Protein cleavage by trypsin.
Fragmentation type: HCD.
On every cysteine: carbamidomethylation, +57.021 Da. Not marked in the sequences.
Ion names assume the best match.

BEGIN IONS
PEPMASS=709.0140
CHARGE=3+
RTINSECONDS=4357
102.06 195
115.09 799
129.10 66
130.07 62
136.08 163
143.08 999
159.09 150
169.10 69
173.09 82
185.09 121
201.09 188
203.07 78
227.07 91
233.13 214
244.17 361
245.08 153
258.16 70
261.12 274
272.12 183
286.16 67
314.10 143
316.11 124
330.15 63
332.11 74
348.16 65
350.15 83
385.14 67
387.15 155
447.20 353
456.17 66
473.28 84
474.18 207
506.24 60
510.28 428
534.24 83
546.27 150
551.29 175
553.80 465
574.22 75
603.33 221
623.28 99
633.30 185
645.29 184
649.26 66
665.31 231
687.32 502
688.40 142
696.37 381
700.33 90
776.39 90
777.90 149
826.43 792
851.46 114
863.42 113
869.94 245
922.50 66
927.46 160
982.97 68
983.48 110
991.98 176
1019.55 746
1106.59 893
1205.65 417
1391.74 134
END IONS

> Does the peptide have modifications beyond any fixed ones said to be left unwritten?
The answer is no.

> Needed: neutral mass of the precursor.
In daltons, 2124.020, from (m/z − 1.00728) × 3.

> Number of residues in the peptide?
19 residues in total.

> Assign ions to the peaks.
102.06 [Imm-E], 115.09 [a2], 129.10 [y1-H2O], 136.08 [Imm-Y], 143.08 [b2], 159.09 [Imm-W], 169.10 [int(PA)], 173.09 [int(AE-CO)], 185.09 [int(SP)], 201.09 [int(AE)], 203.07 [int(DS)], 227.07 [int(ED-H2O)], 233.13 [int(PY-CO)], 244.17 [y2], 245.08 [int(ED)], 258.16 [int(WV-CO)], 261.12 [int(PY)], 272.12 [b3], 286.16 [int(WV)], 314.10 [int(EDS-H2O)], 316.11 [int(AED)], 330.15 [int(SPY-H2O)], 332.11 [int(EDS)], 348.16 [int(SPY)], 350.15 [int(YW)], 387.15 [b4], 447.20 [int(PYW)], 456.17 [b5-H2O], 473.28 [y4], 474.18 [b5], 510.28 [y9++], 534.24 [int(SPYW)], 546.27 [int(PYWV)], 553.80 [y10++], 603.33 [y11++], 633.30 [int(PYWVS)], 688.40 [y6], 696.37 [y12++], 777.90 [y13++], 826.43 [y14++], 851.46 [y7], 869.94 [y15++], 922.50 [y8], 927.46 [y16++], 982.97 [y17-H2O++], 983.48 [y17-H2O++ isotope], 991.98 [y17++], 1019.55 [y9], 1106.59 [y10], 1205.65 [y11], 1391.74 [y12]

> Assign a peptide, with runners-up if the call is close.
AAEDSPYWVSPAYSKTQPK
ID confidence: high, 99%

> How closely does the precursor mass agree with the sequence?
Theoretical m/z = 709.0127, thus error = +1.8 ppm.

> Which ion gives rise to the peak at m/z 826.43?
The peak at m/z 826.43 is assigned to y14++, which represents the last 14 residues (PYWVSPAYSKTQPK), charge 2+.

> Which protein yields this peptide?
WD repeat-containing protein 70 (WDR70, Q9NW82), residues 612 to 630.